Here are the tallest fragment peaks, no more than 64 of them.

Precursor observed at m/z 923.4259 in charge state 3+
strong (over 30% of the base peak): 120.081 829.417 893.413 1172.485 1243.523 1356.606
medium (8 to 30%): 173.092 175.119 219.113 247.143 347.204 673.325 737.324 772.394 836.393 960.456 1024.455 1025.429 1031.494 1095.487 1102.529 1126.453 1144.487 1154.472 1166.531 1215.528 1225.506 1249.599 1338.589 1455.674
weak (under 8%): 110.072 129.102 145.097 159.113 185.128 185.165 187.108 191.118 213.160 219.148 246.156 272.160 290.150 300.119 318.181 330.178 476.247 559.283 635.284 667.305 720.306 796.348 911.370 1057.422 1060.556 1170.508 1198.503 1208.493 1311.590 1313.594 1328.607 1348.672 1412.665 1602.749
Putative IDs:
1) SVLDDHEDNFAIVFAAMGVNM(ox)ETAR 99%
Theoretical neutral mass: 2767.2582 Da | Share of listed intensity explained: 91% | Precursor neutral mass: 2767.256 Da
Annotation: imm(H) at 110.07, imm(F) at 120.08, internal-TA-CO at 145.10, a2 at 159.11, internal-TA at 173.09, y1 at 175.12, internal-AI at 185.13, internal-VL-CO at 185.17, b2 at 187.11, internal-FA-CO at 191.12, internal-VL at 213.16, internal-FA at 219.11, internal-VF-CO at 219.15, y2 at 246.16, internal-VF at 247.14, internal-FAA at 290.15, internal-VFA at 318.18, y3-NH3 at 330.18, y3 at 347.20, y4 at 476.25, y5-CH4SO at 559.28, b6 at 667.31, y6-CH4SO at 673.33, y6 at 737.32, y7-CH4SO at 772.39, b7 at 796.35, y8-CH4SO at 829.42, y7 at 836.39, y8 at 893.41, b8 at 911.37, y9-CH4SO at 960.46, y9 at 1024.46, y10-CH4SO at 1031.49, y10 at 1095.49, y11-CH4SO at 1102.53, a10 at 1144.49, b10-H2O at 1154.47, y11 at 1166.53, b10 at 1172.49, a11 at 1215.53, b11-H2O at 1225.51, b11 at 1243.52, y12-CH4SO at 1249.60, y12 at 1313.59, a12 at 1328.61, b12-H2O at 1338.59, y13-CH4SO at 1348.67, b12 at 1356.61, y13 at 1412.67, b13 at 1455.67, b14 at 1602.75

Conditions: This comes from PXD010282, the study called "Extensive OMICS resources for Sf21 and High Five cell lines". The study's record names Spodoptera frugiperda and Trichoplusia ni. Sample conditions: strain: Sf21; material: cells; extract: tryptic peptides, high pH reversed-phase prefractionated; method: MaxQuant Andromeda peak list, HCD FTMS. Enzyme used for proteolysis: trypsin. The software merged each recognised isotope cluster into one peak at charge 1.